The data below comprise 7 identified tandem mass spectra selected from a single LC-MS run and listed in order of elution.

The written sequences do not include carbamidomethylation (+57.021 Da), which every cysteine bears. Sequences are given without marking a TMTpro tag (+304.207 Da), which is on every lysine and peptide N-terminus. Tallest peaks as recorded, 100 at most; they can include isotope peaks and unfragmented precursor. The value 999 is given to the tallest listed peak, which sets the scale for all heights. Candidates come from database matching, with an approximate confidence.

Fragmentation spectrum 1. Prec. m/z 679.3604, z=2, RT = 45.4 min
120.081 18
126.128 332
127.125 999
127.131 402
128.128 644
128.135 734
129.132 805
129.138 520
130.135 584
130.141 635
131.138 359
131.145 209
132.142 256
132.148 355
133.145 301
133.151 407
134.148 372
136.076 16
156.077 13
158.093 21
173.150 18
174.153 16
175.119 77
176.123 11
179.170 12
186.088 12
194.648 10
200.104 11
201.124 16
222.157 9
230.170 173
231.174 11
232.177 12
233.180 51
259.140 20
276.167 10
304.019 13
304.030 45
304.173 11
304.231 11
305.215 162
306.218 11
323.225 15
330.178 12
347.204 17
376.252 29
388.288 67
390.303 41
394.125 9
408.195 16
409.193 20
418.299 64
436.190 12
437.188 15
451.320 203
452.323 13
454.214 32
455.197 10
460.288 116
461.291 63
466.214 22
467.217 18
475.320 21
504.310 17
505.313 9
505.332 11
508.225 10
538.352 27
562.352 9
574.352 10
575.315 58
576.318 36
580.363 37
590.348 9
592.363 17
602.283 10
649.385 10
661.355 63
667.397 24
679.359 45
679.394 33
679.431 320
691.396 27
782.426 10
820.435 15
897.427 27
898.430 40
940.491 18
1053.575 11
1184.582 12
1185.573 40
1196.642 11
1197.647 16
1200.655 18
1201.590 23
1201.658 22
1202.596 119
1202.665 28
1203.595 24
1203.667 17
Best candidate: AQYDDIATR isolated at M+1 (firm, 99%)
PTMs: only the fixed ones | Monoisotopic mass: 1355.7006 Da | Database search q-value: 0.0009
Marked peaks: 126.128: reporter ion, 127.125: reporter ion, 127.131: reporter ion, 128.128: reporter ion, 128.135: reporter ion, 129.132: reporter ion, 129.138: reporter ion, 130.135: reporter ion, 130.141: reporter ion, 131.138: reporter ion, 131.145: reporter ion, 132.142: reporter ion, 132.148: reporter ion, 133.145: reporter ion, 133.151: reporter ion, 134.148: reporter ion, 136.076: immonium Y, 158.093: y1-NH3, 175.119: y1, 176.123: y1 13C, 259.140: y2-NH3, 276.167: y2, 305.215: intact tag, 306.218: intact tag 13C, 330.178: y3-NH3, 347.204: y3, 376.252: b1, 460.288: y4, 461.291: y4 13C, 504.310: b2, 505.313: b2 13C, 575.315: y5, 576.318: y5 13C, 897.427: b5, 898.430: b5 13C

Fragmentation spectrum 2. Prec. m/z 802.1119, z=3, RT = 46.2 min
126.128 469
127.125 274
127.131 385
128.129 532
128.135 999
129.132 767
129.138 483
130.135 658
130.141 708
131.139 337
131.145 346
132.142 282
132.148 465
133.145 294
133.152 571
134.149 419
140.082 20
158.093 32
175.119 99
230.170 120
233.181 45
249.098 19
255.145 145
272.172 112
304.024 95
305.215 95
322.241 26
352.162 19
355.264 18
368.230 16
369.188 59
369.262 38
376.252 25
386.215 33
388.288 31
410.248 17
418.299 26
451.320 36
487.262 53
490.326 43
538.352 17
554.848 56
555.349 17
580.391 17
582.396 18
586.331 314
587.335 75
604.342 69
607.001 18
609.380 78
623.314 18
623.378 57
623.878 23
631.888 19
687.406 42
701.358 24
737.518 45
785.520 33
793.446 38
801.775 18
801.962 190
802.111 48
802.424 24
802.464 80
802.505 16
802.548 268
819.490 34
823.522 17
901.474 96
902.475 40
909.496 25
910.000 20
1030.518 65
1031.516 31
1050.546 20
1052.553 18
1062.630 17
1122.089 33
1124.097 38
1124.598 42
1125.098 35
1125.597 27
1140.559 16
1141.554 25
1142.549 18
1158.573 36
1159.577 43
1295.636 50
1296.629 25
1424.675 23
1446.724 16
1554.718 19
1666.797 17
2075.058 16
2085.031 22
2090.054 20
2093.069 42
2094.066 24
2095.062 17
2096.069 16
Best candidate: KIEEHQESLDVTNPR isolated at M+1 (firm, 99%)
PTMs: only the fixed ones | Monoisotopic mass: 2402.3051 Da | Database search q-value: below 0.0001
Marked peaks: 126.128: reporter ion, 127.125: reporter ion, 127.131: reporter ion, 128.129: reporter ion, 128.135: reporter ion, 129.132: reporter ion, 129.138: reporter ion, 130.135: reporter ion, 130.141: reporter ion, 131.139: reporter ion, 131.145: reporter ion, 132.142: reporter ion, 132.148: reporter ion, 133.145: reporter ion, 133.152: reporter ion, 134.149: reporter ion, 158.093: y1-NH3, 175.119: y1, 255.145: y2-NH3, 272.172: y2, 305.215: intact tag, 369.188: y3-NH3, 369.262: b1(2+), 386.215: y3, 487.262: y4, 490.326: b3(2+), 554.848: b4(2+), 555.349: b4(2+) 13C, 586.331: y5, 587.335: y5 13C, 623.378: b5(2+), 623.878: b5(2+) 13C, 687.406: b6(2+), 701.358: y6, 737.518: b1, 801.775: p(3+), 802.111: p(3+) 13C, 901.474: y8, 902.475: y8 13C, 909.496: b10(2+), 910.000: b10(2+) 13C, 1030.518: y9, 1031.516: y9 13C, 1140.559: y10-H2O, 1141.554: y10-NH3, 1142.549: y10-NH3 13C, 1158.573: y10, 1159.577: y10 13C, 1295.636: y11, 1296.629: y11 13C, 1424.675: y12, 1666.797: y14

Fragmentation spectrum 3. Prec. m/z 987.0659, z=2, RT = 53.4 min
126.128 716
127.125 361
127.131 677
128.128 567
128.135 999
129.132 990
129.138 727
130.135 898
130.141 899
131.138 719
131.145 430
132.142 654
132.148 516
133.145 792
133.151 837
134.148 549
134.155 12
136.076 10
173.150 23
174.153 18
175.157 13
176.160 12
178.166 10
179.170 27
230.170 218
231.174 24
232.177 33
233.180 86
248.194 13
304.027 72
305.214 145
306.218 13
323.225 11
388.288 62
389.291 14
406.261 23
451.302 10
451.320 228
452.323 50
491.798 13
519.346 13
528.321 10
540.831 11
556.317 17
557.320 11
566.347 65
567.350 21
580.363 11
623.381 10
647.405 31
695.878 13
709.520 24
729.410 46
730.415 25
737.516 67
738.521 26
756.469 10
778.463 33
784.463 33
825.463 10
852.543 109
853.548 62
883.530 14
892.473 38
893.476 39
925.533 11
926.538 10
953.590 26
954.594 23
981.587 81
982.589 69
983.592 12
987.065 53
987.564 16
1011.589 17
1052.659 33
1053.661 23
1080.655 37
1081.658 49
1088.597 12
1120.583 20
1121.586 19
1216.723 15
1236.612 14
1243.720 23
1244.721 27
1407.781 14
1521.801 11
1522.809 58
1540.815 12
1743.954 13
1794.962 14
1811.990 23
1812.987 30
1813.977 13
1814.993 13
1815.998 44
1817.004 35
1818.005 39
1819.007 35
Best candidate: KDEVYYDK isolated at M+1 (firm, 99%)
PTMs: only the fixed ones | Monoisotopic mass: 1971.1135 Da | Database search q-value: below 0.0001
Marked peaks: 126.128: reporter ion, 127.125: reporter ion, 127.131: reporter ion, 128.128: reporter ion, 128.135: reporter ion, 129.132: reporter ion, 129.138: reporter ion, 130.135: reporter ion, 130.141: reporter ion, 131.138: reporter ion, 131.145: reporter ion, 132.142: reporter ion, 132.148: reporter ion, 133.145: reporter ion, 133.151: reporter ion, 134.148: reporter ion, 134.155: reporter ion, 136.076: immonium Y, 305.214: intact tag, 306.218: intact tag 13C, 451.320: y1, 452.323: y1 13C, 540.831: b4(2+), 566.347: y2, 567.350: y2 13C, 709.520: a1, 729.410: y3, 730.415: y3 13C, 737.516: b1, 738.521: b1 13C, 852.543: b2, 853.548: b2 13C, 892.473: y4, 893.476: y4 13C, 953.590: a3, 954.594: a3 13C, 981.587: b3, 982.589: b3 13C, 983.592: b3 13C2, 1052.659: a4, 1053.661: a4 13C, 1080.655: b4, 1081.658: b4 13C, 1120.583: y6, 1121.586: y6 13C, 1243.720: b5, 1244.721: b5 13C, 1521.801: b7, 1522.809: b7 13C

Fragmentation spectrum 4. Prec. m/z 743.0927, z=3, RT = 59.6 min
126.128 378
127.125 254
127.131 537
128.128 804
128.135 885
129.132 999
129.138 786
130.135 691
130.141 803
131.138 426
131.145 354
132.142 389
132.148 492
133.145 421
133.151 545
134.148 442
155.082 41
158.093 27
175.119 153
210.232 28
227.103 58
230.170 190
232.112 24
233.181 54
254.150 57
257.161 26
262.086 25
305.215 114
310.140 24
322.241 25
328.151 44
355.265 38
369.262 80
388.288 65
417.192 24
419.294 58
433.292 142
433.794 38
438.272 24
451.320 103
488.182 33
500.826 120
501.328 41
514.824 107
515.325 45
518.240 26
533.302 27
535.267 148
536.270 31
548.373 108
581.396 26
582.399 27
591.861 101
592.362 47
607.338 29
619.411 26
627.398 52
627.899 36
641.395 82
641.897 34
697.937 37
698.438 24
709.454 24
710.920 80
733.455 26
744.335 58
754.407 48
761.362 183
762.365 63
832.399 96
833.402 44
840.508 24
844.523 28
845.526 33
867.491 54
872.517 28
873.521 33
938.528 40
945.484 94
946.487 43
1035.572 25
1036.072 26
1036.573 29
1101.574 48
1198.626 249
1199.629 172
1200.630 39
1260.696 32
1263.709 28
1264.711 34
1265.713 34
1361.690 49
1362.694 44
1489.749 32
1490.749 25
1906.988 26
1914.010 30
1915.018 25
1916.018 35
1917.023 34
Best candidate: KQYPGVLAPETCVR isolated at M+1 (firm, 99%)
PTMs: only the fixed ones | Monoisotopic mass: 2225.2488 Da | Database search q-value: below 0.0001
Marked peaks: 126.128: reporter ion, 127.125: reporter ion, 127.131: reporter ion, 128.128: reporter ion, 128.135: reporter ion, 129.132: reporter ion, 129.138: reporter ion, 130.135: reporter ion, 130.141: reporter ion, 131.138: reporter ion, 131.145: reporter ion, 132.142: reporter ion, 132.148: reporter ion, 133.145: reporter ion, 133.151: reporter ion, 134.148: reporter ion, 155.082: internal PG, 158.093: y1-NH3, 175.119: y1, 227.103: internal PE, 254.150: internal PGV, 257.161: y2-NH3, 262.086: internal TC, 305.215: intact tag, 310.140: internal PET-H2O, 328.151: internal PET, 369.262: b1(2+), 417.192: y3-NH3, 433.292: b2(2+), 433.794: b2(2+) 13C, 438.272: internal PGVLA, 488.182: internal PETC, 514.824: b3(2+), 515.325: b3(2+) 13C, 518.240: y4-NH3, 535.267: y4, 536.270: y4 13C, 591.861: b5(2+), 592.362: b5(2+) 13C, 641.395: b6(2+), 641.897: b6(2+) 13C, 697.937: b7(2+), 698.438: b7(2+) 13C, 733.455: b8(2+), 761.362: y6, 762.365: y6 13C, 832.399: y7, 833.402: y7 13C, 945.484: y8, 946.487: y8 13C, 1101.574: y10, 1198.626: y11, 1199.629: y11 13C, 1200.630: y11 13C2, 1361.690: y12, 1362.694: y12 13C, 1489.749: y13, 1490.749: y13 13C

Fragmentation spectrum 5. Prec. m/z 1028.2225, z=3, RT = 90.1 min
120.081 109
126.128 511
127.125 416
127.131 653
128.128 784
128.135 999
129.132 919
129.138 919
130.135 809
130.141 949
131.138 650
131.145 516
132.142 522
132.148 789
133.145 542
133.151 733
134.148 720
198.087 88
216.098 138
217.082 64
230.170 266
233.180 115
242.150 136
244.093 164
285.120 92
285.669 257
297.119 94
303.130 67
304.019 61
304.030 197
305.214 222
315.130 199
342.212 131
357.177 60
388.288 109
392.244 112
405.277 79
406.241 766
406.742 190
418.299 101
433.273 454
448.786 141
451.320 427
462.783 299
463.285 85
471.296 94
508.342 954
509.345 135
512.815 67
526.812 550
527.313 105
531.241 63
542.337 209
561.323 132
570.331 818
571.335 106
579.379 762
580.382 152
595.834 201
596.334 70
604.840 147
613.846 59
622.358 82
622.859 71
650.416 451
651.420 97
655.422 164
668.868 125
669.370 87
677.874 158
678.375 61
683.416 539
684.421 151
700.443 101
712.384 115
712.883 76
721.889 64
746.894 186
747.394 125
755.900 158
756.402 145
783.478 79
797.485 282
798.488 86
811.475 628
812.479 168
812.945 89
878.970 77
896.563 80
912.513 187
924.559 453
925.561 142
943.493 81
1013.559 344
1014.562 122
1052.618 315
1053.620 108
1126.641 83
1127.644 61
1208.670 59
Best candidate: QHLQIQSSQSSLNEAITDFAAGK isolated at M+1 (firm, 99%)
PTMs: only the fixed ones | Monoisotopic mass: 3080.6388 Da | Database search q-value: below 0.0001
Marked peaks: 120.081: immonium F, 126.128: reporter ion, 127.125: reporter ion, 127.131: reporter ion, 128.128: reporter ion, 128.135: reporter ion, 129.132: reporter ion, 129.138: reporter ion, 130.135: reporter ion, 130.141: reporter ion, 131.138: reporter ion, 131.145: reporter ion, 132.142: reporter ion, 132.148: reporter ion, 133.145: reporter ion, 133.151: reporter ion, 134.148: reporter ion, 198.087: internal QS-H2O, 216.098: internal QS, 217.082: internal TD, 242.150: internal LQ, 244.093: internal NE, 285.120: internal QSS-H2O, 285.669: b2(2+), 297.119: internal NEA-H2O, 303.130: internal QSS, 305.214: intact tag, 315.130: internal NEA, 342.212: b3(2+), 357.177: internal LNE, 405.277: a1, 406.241: b4(2+), 406.742: b4(2+) 13C, 433.273: b1, 451.320: y1, 462.783: b5(2+), 463.285: b5(2+) 13C, 508.342: y2, 509.345: y2 13C, 526.812: b6(2+), 527.313: b6(2+) 13C, 542.337: a2, 561.323: b7-H2O(2+), 570.331: b2, 571.335: b2 13C, 579.379: y3, 580.382: y3 13C, 604.840: b8-H2O(2+), 613.846: b8(2+), 650.416: y4, 651.420: y4 13C, 655.422: a3, 668.868: b9-H2O(2+), 669.370: b9-H2O(2+) 13C, 677.874: b9(2+), 678.375: b9(2+) 13C, 683.416: b3, 684.421: b3 13C, 712.384: b10-H2O(2+), 712.883: b10-H2O(2+) 13C, 755.900: b11-H2O(2+), 756.402: b11-H2O(2+) 13C, 783.478: a4, 797.485: y5, 798.488: y5 13C, 811.475: b4, 812.479: b4 13C, 896.563: a5, 912.513: y6, 924.559: b5, 925.561: b5 13C, 1013.559: y7, 1014.562: y7 13C, 1052.618: b6, 1053.620: b6 13C, 1126.641: y8, 1127.644: y8 13C, 1208.670: b8-H2O

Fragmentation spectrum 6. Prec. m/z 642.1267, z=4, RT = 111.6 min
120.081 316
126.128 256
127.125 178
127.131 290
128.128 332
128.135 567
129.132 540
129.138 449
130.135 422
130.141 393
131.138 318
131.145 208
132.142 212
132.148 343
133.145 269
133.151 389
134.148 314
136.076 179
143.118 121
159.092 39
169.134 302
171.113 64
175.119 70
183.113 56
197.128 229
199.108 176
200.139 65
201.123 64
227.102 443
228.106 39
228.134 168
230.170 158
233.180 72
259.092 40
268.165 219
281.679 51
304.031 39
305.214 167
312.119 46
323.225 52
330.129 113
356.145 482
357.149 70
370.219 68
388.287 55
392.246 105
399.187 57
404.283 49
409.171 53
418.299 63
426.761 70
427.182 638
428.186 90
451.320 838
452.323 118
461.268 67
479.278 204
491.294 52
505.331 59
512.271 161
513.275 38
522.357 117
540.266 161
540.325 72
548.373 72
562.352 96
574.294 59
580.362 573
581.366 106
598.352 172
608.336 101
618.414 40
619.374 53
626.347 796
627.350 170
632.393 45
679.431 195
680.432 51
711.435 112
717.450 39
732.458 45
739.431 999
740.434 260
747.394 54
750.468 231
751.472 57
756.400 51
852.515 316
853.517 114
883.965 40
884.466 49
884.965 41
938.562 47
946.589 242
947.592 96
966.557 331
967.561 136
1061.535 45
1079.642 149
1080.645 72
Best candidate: SSFLLNLPEEAIPVAVEK isolated at M+1 (firm, 99%)
PTMs: only the fixed ones | Monoisotopic mass: 2563.4758 Da | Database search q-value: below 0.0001
Marked peaks: 120.081: immonium F, 126.128: reporter ion, 127.125: reporter ion, 127.131: reporter ion, 128.128: reporter ion, 128.135: reporter ion, 129.132: reporter ion, 129.138: reporter ion, 130.135: reporter ion, 130.141: reporter ion, 131.138: reporter ion, 131.145: reporter ion, 132.142: reporter ion, 132.148: reporter ion, 133.145: reporter ion, 133.151: reporter ion, 134.148: reporter ion, 143.118: internal VA-CO, 169.134: internal PV-CO, 171.113: internal VA, 197.128: internal PV, 199.108: internal PE-CO, 200.139: internal LN-CO, 227.102: internal PE, 228.106: internal PE 13C, 228.134: internal LN, 259.092: internal EE, 268.165: internal PVA, 281.679: y2-H2O(2+), 305.214: intact tag, 312.119: internal EEA-H2O, 330.129: internal EEA, 356.145: internal PEE, 357.149: internal PEE 13C, 392.246: b1, 427.182: internal PEEA, 428.186: internal PEEA 13C, 451.320: y1, 452.323: y1 13C, 461.268: b2-H2O, 479.278: b2, 540.266: internal PEEAI, 562.352: y2-H2O, 580.362: y2, 581.366: y2 13C, 598.352: a3, 608.336: b3-H2O, 626.347: b3, 627.350: b3 13C, 679.431: y3, 680.432: y3 13C, 711.435: a4, 732.458: y4-H2O, 739.431: b4, 740.434: b4 13C, 750.468: y4, 751.472: y4 13C, 852.515: b5, 853.517: b5 13C, 938.562: a6, 946.589: y6, 947.592: y6 13C, 966.557: b6, 967.561: b6 13C, 1079.642: b7, 1080.645: b7 13C

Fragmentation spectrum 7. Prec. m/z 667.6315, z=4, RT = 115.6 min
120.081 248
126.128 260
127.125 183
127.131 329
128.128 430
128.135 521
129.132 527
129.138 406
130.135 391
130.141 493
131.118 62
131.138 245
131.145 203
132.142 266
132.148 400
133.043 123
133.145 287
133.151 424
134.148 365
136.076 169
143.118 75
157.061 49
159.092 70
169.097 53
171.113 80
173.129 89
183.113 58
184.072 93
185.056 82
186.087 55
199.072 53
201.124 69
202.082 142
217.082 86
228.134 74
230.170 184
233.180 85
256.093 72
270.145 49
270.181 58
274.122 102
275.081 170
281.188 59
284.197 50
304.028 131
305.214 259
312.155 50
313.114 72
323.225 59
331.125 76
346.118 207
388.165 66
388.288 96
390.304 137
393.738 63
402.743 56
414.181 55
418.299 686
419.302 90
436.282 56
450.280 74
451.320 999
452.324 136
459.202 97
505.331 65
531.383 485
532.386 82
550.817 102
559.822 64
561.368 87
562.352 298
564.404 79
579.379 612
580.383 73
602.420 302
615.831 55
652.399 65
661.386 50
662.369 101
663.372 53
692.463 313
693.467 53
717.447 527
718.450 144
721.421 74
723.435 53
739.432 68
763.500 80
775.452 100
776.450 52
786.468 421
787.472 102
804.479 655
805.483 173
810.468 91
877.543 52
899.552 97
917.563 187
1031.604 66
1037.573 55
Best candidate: ILADSINSEVGILCNALQK isolated at M+1 (firm, 99%)
PTMs: only the fixed ones | Monoisotopic mass: 2665.4970 Da | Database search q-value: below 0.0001
Marked peaks: 126.128: reporter ion, 127.125: reporter ion, 127.131: reporter ion, 128.128: reporter ion, 128.135: reporter ion, 129.132: reporter ion, 129.138: reporter ion, 130.135: reporter ion, 130.141: reporter ion, 131.138: reporter ion, 131.145: reporter ion, 132.142: reporter ion, 132.148: reporter ion, 133.043: immonium C(cam), 133.145: reporter ion, 133.151: reporter ion, 134.148: reporter ion, 143.118: internal GI-CO, 171.113: internal GI, 173.129: internal SI-CO, 183.113: internal SI-H2O, 184.072: internal NS-H2O, 186.087: internal NA, 199.072: internal SE-H2O, 201.124: internal SI, 202.082: internal NS, 217.082: internal SE, 228.134: internal IN, 270.181: internal VGI, 274.122: internal LC, 275.081: internal CN, 284.197: internal GIL, 305.214: intact tag, 313.114: internal NSE-H2O, 331.125: internal NSE, 346.118: internal CNA, 388.165: internal LCN, 390.304: a1, 418.299: b1, 419.302: b1 13C, 451.320: y1, 452.324: y1 13C, 459.202: internal LCNA, 531.383: b2, 532.386: b2 13C, 561.368: y2-H2O, 562.352: y2-NH3, 579.379: y2, 580.383: y2 13C, 602.420: b3, 692.463: y3, 693.467: y3 13C, 717.447: b4, 718.450: b4 13C, 763.500: y4, 786.468: b5-H2O, 787.472: b5-H2O 13C, 804.479: b5, 805.483: b5 13C, 877.543: y5, 899.552: b6-H2O, 917.563: b6, 1031.604: b7, 1037.573: y6

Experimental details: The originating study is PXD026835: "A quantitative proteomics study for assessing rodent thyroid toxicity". The sample was sourced from Rattus norvegicus. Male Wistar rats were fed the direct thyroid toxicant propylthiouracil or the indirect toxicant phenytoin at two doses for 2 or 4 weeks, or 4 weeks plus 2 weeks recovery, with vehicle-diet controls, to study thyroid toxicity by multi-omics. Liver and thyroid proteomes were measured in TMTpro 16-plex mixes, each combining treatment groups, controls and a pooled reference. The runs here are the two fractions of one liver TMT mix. Experimental condition: strain: Wistar (RjHan:WI), male; material: liver; fraction: 1. Digestion of the proteins employed trypsin. Spectra from Q Exactive HF, fragmentation method HCD.